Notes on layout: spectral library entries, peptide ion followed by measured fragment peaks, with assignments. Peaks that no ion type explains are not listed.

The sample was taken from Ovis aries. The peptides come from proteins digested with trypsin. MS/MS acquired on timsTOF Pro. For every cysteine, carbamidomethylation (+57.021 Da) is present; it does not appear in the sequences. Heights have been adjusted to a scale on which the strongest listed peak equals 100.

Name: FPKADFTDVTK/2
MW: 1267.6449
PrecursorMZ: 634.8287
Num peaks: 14
217.135 10 a2
248.159 12 y2
373.226 6 b3
512.771 59 y9^2
559.285 8 b5
561.298 100 y10^2
625.816 9 parent-H2O^2
710.366 10 y6
825.395 15 y7
896.437 11 y8
922.448 9 b8
1003.496 9 b9-H2O
1021.514 8 b9
1024.520 7 y9
Confidence: firm, 99%

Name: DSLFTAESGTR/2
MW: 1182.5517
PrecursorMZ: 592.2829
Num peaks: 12
298.141 17 b3-H2O
316.152 11 b3
420.218 10 y4
425.709 5 y8-H2O^2
526.263 3 y10-NH3^2
549.262 25 y5
620.300 56 y6
703.336 3 y7-H2O
721.347 100 y7
850.410 6 y8-H2O
868.419 64 y8
981.497 5 y9
Confidence: firm, 99%

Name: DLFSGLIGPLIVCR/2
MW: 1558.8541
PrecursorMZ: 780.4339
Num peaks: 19
229.118 6 b2
335.151 10 y2
371.228 5 internal SGLI
434.216 17 y3
463.225 5 b4
492.246 5 a5
502.229 21 b5-H2O
520.243 10 b5
615.316 15 b6-H2O
633.326 29 b6
728.395 7 b7-H2O
746.410 4 b7
757.440 44 y6
803.429 4 b8
814.461 100 y7
927.545 40 y8
1040.630 6 y9
1097.653 16 y10
1184.686 13 y11
Confidence: firm, 99%

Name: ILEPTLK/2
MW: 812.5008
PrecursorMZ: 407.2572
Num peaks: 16
242.188 7 y2-H2O
243.170 4 y2-NH3
260.197 17 y2
294.179 11 y5^2
310.140 10 internal EPT-H2O
328.152 4 internal EPT
343.233 4 y3-H2O
361.245 25 y3
440.287 10 y4-H2O
441.235 15 internal LEPT
458.298 100 y4
536.308 7 b5-H2O
554.313 4 b5
569.329 86 y5-H2O
587.338 28 y5
700.420 46 y6
Confidence: firm, 99%